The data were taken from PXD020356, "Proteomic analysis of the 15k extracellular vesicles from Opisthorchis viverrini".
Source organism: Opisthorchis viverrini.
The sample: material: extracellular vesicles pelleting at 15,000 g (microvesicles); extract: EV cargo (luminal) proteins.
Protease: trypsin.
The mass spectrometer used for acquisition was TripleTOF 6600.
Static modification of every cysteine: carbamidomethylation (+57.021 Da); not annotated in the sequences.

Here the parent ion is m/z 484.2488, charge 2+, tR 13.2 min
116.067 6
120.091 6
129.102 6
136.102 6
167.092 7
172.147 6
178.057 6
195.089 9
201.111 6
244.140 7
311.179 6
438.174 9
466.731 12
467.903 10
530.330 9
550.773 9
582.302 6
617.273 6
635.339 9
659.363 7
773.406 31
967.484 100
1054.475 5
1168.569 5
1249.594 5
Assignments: y4 (530.330), y5 +E (659.363), y6 +N (773.406), b2 +GH (195.089), b4 +NE (438.174), a2 (167.092)
Proposed sequence: GHNEILER
Reliability: good, 90%
Mass error: -5.4 ppm
Matched intensity: 24%
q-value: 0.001